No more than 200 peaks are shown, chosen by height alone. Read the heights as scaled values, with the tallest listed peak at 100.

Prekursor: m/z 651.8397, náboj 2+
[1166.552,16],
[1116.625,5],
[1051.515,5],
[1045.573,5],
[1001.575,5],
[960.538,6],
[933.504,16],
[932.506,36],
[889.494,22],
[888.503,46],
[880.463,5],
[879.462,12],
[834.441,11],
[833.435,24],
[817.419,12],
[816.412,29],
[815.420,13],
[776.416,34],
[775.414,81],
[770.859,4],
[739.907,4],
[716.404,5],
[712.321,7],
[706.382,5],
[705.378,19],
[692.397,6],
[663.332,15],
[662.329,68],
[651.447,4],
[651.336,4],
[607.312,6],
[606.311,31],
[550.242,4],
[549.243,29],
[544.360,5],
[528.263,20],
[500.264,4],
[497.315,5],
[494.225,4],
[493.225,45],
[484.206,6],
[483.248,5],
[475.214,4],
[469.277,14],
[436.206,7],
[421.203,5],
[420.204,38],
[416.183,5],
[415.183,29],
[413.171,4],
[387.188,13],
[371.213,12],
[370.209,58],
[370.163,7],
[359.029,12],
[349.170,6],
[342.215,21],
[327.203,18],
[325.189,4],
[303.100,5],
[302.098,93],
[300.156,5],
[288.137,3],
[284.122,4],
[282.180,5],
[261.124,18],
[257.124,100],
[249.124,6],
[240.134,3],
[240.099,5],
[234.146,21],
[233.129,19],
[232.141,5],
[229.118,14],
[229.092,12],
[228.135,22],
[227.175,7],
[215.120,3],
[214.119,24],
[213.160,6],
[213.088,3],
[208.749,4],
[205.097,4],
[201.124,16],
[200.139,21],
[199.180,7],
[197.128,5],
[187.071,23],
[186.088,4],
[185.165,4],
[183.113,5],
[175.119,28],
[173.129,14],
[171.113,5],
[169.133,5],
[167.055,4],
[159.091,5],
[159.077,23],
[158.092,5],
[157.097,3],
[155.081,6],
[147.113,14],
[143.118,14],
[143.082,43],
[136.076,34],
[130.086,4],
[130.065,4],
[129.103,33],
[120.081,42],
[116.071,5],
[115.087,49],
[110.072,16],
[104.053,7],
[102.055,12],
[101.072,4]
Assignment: DADLLILEGMGR
Assignment confidence: 99%
Calculated mass: 1301.6649 Da
Precursor mass error: -0.1 ppm
Matched intensity: 34%
Backbone bonds with an ion: 9 of 11
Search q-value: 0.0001
Observed mass: 1301.665 Da
Annotated peaks: 102.055 = E immonium, 104.053 = M immonium, 158.092 = y1-17, 159.077 = a2, 175.119 = y1, 187.071 = b2, 232.141 = y2, 300.156 = internal ADL, 302.098 = b3, 303.100 = b3 M+1, 387.188 = a4, 415.183 = b4, 416.183 = b4 M+1, 420.204 = y4, 421.203 = y4 M+1, 528.263 = b5, 549.243 = y5, 550.242 = y5 M+1, 662.329 = y6, 663.332 = y6 M+1, 775.414 = y7, 776.416 = y7 M+1, 888.503 = y8, 1001.575 = y9, 1116.625 = y10

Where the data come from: Enzymatic digestion was performed using trypsin. The mass spectrometer used for acquisition was Q Exactive.